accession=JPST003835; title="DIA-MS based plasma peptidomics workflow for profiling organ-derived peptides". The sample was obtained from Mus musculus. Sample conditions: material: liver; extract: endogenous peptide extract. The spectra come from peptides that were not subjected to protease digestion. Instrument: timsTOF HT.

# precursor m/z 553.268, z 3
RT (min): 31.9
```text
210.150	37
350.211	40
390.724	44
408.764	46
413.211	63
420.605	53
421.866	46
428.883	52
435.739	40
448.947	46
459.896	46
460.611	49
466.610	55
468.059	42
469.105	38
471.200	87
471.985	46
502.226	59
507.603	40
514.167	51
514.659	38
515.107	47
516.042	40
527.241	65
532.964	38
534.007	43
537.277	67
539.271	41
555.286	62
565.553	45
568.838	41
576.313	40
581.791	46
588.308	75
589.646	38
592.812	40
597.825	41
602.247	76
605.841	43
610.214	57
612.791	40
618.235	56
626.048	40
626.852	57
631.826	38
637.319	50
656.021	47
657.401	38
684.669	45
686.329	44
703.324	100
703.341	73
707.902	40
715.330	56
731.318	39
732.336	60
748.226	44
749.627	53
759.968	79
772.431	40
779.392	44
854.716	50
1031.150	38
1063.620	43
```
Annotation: 555.286 y(5); 686.329 y(6); 471.200 b(4); 618.235 b(5); 731.318 b(6); 537.277 y(5)-H2O; 703.324 a(6)
Interpretation: AFHDM(ox)IQLMNTAHL
Probability correct: 0.90
Formula: C72H112N20O21S2 | Monoisotopic mass: 1656.7752 Da | Explained intensity: 14% | Bonds covered: 5 of 13 | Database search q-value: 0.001 | From protein: Peroxisomal carnitine O-octanoyltransferase (Crot, Q9DC50) | Neutral mass: 1656.782 Da